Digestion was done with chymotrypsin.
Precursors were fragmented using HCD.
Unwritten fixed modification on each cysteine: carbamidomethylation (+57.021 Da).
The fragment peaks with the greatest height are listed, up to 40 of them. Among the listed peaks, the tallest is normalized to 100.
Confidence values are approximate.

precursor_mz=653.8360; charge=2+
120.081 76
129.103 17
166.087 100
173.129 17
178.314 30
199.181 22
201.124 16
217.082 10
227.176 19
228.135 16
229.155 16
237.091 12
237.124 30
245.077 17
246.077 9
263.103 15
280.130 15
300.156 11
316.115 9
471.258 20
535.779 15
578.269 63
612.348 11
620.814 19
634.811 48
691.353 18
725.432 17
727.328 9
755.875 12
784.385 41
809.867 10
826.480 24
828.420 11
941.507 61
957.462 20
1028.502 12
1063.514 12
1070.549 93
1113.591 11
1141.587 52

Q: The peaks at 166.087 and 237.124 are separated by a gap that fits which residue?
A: It works out to 71.037, which fits alanine (A) (residue mass 71.037).

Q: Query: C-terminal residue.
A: Phenylalanine [F].

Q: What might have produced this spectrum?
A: INLRDITDEAF (confidence 0.99)

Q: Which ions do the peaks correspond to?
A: 166.087: y1 | 1070.549: b9 | 120.081: imm. F | 941.507: b8 | 1141.587: b10 | 237.124: y2 | 826.480: b7 | 471.258: b8^2 | 245.077: int(DE) | 725.432: b6 | 228.135: b2 | 535.779: b9^2 | 612.348: b5 | 1113.591: a10 | 217.082: int(TD) | 316.115: int(DEA)

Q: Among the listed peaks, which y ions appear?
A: y1 and y2.